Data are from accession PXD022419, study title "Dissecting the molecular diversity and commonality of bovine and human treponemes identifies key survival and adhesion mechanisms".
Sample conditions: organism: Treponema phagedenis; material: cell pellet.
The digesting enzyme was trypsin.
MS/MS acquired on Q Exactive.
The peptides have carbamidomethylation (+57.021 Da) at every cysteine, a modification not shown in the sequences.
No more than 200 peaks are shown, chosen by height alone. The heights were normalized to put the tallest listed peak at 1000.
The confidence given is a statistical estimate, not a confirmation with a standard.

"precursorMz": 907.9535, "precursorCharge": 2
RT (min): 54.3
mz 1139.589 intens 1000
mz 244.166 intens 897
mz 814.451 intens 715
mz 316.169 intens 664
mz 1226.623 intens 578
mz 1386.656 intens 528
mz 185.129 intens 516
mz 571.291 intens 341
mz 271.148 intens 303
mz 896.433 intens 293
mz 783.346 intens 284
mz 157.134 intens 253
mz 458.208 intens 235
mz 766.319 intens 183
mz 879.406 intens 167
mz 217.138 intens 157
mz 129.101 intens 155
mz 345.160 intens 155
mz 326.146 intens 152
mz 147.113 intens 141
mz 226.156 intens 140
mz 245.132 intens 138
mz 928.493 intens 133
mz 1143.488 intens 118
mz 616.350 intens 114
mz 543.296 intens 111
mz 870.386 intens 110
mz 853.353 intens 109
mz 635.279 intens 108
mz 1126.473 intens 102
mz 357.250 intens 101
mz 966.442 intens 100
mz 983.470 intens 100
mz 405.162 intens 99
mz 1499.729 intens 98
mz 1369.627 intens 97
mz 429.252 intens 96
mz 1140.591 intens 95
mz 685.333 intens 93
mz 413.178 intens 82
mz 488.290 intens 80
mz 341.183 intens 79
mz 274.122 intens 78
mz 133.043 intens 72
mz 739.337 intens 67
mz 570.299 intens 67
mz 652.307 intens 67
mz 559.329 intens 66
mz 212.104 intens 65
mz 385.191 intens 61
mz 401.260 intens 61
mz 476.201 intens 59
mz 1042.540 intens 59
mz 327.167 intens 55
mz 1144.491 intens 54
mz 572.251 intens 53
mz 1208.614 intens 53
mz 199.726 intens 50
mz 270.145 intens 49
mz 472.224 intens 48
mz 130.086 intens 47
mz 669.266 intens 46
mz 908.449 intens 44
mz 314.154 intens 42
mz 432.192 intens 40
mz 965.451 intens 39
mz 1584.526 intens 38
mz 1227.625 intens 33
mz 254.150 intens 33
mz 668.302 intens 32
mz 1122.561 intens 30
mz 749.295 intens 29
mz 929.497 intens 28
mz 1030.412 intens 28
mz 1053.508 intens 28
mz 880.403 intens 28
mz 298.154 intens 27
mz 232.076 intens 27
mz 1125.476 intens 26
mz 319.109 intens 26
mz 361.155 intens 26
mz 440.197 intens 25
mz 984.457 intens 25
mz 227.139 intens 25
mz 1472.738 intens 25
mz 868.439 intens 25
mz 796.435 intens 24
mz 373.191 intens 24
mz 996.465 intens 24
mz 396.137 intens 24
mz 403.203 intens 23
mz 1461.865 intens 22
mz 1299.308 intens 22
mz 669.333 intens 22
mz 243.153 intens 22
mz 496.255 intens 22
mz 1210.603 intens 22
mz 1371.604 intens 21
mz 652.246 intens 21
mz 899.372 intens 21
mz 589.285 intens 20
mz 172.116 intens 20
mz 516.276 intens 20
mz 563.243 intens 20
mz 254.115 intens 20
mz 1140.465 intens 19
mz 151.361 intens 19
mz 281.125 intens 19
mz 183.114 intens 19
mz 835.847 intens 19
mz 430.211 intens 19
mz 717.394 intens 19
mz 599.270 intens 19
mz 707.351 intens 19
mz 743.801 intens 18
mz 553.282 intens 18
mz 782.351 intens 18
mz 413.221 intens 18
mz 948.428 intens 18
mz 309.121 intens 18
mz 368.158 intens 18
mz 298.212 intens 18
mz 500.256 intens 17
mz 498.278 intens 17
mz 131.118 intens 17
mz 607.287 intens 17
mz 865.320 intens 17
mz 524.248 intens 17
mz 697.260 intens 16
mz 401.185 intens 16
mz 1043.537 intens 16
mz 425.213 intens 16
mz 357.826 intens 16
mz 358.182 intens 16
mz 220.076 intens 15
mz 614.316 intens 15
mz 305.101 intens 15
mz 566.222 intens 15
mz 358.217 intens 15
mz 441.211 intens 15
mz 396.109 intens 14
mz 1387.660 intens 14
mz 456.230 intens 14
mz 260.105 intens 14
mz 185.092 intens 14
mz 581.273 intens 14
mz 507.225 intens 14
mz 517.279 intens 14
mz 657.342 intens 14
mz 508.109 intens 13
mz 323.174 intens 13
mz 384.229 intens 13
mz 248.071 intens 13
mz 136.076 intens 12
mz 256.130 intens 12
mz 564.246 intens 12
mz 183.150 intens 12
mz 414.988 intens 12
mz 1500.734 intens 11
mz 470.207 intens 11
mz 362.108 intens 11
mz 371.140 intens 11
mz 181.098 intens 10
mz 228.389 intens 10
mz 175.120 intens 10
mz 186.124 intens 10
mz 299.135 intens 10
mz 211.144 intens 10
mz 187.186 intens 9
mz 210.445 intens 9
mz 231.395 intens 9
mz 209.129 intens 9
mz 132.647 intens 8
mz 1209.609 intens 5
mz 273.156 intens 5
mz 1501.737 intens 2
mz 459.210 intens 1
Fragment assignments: 129.101 y1-18, 130.086 y1-17, 133.043 imm(C(cam)), 147.113 y1, 157.134 a2, 183.150 internal-IP-28, 185.092 internal-SP, 185.129 b2, 211.144 internal-IP, 212.104 internal-PN, 217.138 internal-LM-28, 220.076 internal-CS-28, 226.156 y2-18, 227.139 y2-17, 244.166 y2, 245.132 internal-LM, 248.071 internal-CS, 256.130 internal-PTG, 260.105 internal-GAM, 274.122 internal-LC, 281.125 internal-SPN-18, 299.135 internal-SPN, 316.169 b3, 326.146 internal-PNN, 327.167 internal-PTGA, 357.250 y3, 358.217 internal-LML, 361.155 internal-LCS, 373.191 internal-GAMI, 401.260 a4, 405.162 internal-MLC, 413.178 internal-SPNN, 413.221 internal-AMIP, 429.252 b4, 458.208 internal-LCSP, 459.210 internal-LCSP isotope, 488.290 y4, 524.248 internal-PNNPT, 559.329 y5, 570.299 y11^2, 571.291 internal-PTGAMI, 581.273 internal-PNNPTG, 589.285 b5, 616.350 y6, 717.394 y7, 796.435 y8-18, 814.451 y8, 870.386 b8-17, 928.493 y9, 929.497 y9 isotope, 1042.540 y10, 1043.537 y10 isotope, 1122.561 y11-17, 1139.589 y11, 1140.591 y11 isotope, 1208.614 y12-18, 1209.609 y12-18 isotope, 1226.623 y12, 1227.625 y12 isotope, 1369.627 y13-17, 1386.656 y13, 1387.660 y13 isotope, 1499.729 y14, 1500.734 y14 isotope, 1501.737 y14 2nd isotope
Candidate: ALMLCSPNNPTGAMIPK, 99%
Modifications: only the fixed ones
Calculated monoisotopic mass: 1813.8889 Da
Error: +2.0 ppm
Matched intensity: 66%
Cleavages seen: 15 of 16
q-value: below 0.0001
Precursor neutral mass: 1813.892 Da